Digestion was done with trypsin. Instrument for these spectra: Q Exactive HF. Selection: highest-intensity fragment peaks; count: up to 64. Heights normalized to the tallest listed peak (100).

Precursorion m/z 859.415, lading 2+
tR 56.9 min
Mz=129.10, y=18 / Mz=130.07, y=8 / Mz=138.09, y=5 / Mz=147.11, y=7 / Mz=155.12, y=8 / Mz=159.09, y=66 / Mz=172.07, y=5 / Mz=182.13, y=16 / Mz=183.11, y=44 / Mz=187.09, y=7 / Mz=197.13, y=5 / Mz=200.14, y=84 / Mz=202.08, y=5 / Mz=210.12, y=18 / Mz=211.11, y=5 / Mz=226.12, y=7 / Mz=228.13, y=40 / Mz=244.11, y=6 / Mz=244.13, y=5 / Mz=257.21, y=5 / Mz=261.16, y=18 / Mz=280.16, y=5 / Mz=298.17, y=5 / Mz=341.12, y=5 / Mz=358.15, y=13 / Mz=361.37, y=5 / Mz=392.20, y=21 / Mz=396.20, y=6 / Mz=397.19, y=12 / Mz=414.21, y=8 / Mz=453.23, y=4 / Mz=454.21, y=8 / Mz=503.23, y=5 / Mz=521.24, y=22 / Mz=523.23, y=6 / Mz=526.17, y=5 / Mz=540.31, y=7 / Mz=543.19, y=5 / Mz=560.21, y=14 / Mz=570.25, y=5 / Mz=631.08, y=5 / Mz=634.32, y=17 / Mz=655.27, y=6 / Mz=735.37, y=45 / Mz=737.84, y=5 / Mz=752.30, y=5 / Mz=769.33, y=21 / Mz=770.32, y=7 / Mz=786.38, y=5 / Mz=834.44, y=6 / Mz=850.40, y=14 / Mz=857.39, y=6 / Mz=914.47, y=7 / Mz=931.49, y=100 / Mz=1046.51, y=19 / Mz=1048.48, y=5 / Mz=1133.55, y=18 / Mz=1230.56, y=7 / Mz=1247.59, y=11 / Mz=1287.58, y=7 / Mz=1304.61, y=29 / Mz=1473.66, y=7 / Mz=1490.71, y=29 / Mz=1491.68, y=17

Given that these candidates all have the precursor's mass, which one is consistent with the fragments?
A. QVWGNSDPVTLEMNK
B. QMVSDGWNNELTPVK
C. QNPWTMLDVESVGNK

Answer: A
The b and y ion matches total 15 for A, 1 for B and 2 for C.

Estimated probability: 0.99
Peak identities: 129.10 y1-H2O, 147.11 y1, 159.09 immonium W, 172.07 int(GN), 197.13 int(PV), 200.14 a2, 202.08 int(NS), 210.12 b2-H2O, 211.11 b2-NH3, 228.13 b2, 244.11 int(WG), 244.13 y2-NH3, 261.16 y2, 280.16 int(PVT-H2O), 298.17 int(PVT), 358.15 int(WGN), 392.20 y3, 396.20 b3-H2O, 397.19 b3-NH3, 414.21 b3, 453.23 b4-H2O, 454.21 b4-NH3, 503.23 y4-H2O, 521.24 y4, 540.31 int(PVTLE), 634.32 y5, 655.27 b6-NH3, 735.37 y6, 769.33 b7-H2O, 770.32 b7-NH3, 786.38 y14-H2O^2+, 834.44 y7, 850.40 prec-H2O^2+, 914.47 y8-NH3, 931.49 y8, 1046.51 y9, 1133.55 y10, 1230.56 y11-NH3, 1247.59 y11, 1287.58 y12-NH3, 1304.61 y12, 1473.66 y13-NH3, 1490.71 y13